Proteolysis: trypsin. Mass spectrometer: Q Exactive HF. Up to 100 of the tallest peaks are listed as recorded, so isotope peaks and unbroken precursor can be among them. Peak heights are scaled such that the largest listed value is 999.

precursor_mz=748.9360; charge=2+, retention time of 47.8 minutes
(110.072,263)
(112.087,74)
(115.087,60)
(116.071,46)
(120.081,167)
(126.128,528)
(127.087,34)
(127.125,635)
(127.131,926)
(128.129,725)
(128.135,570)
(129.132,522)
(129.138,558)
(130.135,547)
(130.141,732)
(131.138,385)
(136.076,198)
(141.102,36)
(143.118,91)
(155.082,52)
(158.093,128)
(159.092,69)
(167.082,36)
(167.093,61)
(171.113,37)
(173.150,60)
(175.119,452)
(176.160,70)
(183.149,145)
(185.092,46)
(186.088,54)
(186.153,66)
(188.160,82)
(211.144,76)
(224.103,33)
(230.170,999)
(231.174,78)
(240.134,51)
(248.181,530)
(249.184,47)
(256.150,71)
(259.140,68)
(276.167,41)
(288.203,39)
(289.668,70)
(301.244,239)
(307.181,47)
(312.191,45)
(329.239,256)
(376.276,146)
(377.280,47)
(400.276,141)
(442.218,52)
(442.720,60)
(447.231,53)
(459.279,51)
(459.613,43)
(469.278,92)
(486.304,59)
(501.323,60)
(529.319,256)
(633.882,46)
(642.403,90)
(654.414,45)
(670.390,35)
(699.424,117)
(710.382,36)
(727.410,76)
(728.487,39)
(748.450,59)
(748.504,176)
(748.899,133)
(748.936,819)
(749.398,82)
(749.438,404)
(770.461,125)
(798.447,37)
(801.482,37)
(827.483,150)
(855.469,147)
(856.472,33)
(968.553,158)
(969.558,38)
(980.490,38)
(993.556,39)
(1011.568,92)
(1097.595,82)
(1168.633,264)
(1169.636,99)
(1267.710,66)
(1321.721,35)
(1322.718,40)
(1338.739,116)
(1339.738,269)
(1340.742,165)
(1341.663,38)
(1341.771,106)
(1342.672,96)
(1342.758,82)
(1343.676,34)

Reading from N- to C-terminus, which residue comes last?
R (arginine).

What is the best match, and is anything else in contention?
(tmt)-VAELGAGPSPITR
P(correct): 0.99

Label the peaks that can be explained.
175.119: y1
276.167: y2
486.304: y4
670.390: y6
727.410: y7
798.447: y8
855.469: y9
968.553: y10
1097.595: y11
1168.633: y12
329.239: b1
400.276: b2
529.319: b3
642.403: b4
699.424: b5
770.461: b6
827.483: b7
1011.568: b9
158.093: y1-NH3
259.140: y2-NH3
469.278: y4-NH3
710.382: y7-NH3
993.556: b9-H2O
301.244: a1
501.323: a3
748.936: precursor(2+)
186.088: int GAG
312.191: int PIT
112.087: imm. R-NH3
230.170: intact tag
126.128: tag reporter
127.125: tag reporter
127.131: tag reporter
128.129: tag reporter
128.135: tag reporter
129.132: tag reporter
129.138: tag reporter
130.135: tag reporter
130.141: tag reporter
131.138: tag reporter
231.174: intact tag iso1
749.438: precursor(2+) iso1
856.472: y9 iso1
969.558: y10 iso1
1169.636: y12 iso1

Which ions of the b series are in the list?
b1, b2, b3, b4, b5, b6, b7 and b9.

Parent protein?
Glycosyltransferase family 28 N-terminal domain-containing protein (Synpcc7942_2034, Q31LK5), residues 345 to 357 (other genes whose proteins hold it: 1).